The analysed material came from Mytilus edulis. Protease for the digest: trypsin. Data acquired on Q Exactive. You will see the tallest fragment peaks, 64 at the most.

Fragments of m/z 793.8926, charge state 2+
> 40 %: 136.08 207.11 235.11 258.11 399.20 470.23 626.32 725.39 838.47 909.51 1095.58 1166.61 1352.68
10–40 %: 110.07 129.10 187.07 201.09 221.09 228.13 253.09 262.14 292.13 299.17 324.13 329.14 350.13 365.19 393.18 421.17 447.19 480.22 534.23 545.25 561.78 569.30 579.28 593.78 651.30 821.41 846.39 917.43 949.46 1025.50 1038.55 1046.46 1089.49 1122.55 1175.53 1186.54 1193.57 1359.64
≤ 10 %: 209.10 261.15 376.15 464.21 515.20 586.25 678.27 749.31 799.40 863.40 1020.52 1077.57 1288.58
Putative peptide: AYGEAGEAIVGVAHDK
Confidence: 0.99
Formula: C69H107N19O24
Theoretical neutral mass: 1585.7736 Da
Explained intensity: 76%
Bond coverage: 13 of 15
From protein: UspA domain-containing protein (MEDL_40570, A0A8S3TEA9)
Protein positions: 101-116
Order taken from the database: A1-Y2, D15-K16
Ions assigned: 1095.58 = y(11)+; 626.32 = y(6)+; 725.39 = y(7)+; 207.11 = a(2)+; 1166.61 = y(12)+; 136.08 = imm Y; 909.51 = y(9)+; 470.23 = y(4)+; 1352.68 = y(14)+; 399.20 = y(3)+; 838.47 = y(8)+; 258.11 = internal-GEA; 235.11 = b(2)+; 292.13 = b(3)+; 228.13 = internal-GVA; 187.07 = internal-GE; 1038.55 = y(10)+; 329.14 = internal-AGEA; 421.17 = b(4)+; 350.13 = internal-YGE; 253.09 = internal-HD; 262.14 = y(2)+; 201.09 = internal-EA; 393.18 = a(4)+; 110.07 = imm H; 221.09 = internal-YG; 569.30 = y(5)+; 129.10 = y(1)-H2O+; 365.19 = internal-GVAH; 324.13 = internal-AHD; 209.10 = internal-AH; 678.27 = b(7)+; 749.31 = b(8)+; 1077.57 = y(11)-H2O+